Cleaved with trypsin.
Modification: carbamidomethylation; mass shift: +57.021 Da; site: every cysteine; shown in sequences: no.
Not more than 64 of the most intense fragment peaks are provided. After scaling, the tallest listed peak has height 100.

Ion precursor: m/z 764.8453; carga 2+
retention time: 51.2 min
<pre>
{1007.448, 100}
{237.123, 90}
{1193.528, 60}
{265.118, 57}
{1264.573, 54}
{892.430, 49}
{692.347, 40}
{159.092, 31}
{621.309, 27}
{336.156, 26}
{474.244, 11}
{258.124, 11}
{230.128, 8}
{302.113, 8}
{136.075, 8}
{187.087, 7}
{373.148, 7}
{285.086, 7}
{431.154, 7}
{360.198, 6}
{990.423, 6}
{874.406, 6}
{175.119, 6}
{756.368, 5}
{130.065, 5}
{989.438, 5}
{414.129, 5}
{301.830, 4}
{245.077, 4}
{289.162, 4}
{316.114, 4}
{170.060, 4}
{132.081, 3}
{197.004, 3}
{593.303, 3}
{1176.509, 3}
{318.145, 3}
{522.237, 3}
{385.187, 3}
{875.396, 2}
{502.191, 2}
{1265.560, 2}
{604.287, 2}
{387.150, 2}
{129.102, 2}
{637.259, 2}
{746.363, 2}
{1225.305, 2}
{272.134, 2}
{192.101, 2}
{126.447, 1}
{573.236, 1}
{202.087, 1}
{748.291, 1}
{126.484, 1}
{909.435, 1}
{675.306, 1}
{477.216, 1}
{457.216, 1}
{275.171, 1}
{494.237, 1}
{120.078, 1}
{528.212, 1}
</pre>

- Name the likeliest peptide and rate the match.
  TYAWDEAAFNANR
Confidence in the match: near certain, 99%

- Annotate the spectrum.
  Imm-F 120.078 | Imm-Y 136.075 | Imm-W 159.092 | y1+ 175.119 | int(AW-CO) 230.128 | a2+ 237.123 | int(DE) 245.077 | int(AW) 258.124 | b2+ 265.118 | y2-NH3+ 272.134 | y2+ 289.162 | int(WD) 302.113 | int(DEA) 316.114 | b3-H2O+ 318.145 | b3+ 336.156 | y3+ 360.198 | int(AWD) 373.148 | int(DEAA) 387.150 | int(WDE) 431.154 | y4-NH3+ 457.216 | y4+ 474.244 | a4+ 494.237 | int(AWDE) 502.191 | b4+ 522.237 | y5-NH3+ 604.287 | y5+ 621.309 | b5+ 637.259 | y6+ 692.347 | y7-NH3+ 746.363 | b6-H2O+ 748.291 | y8-H2O+ 874.406 | y8-NH3+ 875.396 | y8+ 892.430 | y9-H2O+ 989.438 | y9-NH3+ 990.423 | y9+ 1007.448 | y10-NH3+ 1176.509 | y10+ 1193.528 | y11+ 1264.573

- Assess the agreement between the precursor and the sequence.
  The calculated m/z equals 764.8444; accordingly, the error equals +1.2 ppm.

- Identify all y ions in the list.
  y1, y2, y3, y4, y5, y6, y8, y9, y10 and y11.

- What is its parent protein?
  UBA domain-containing protein (SMACR_07551, A0A8S8ZZB0), residues 51 to 63.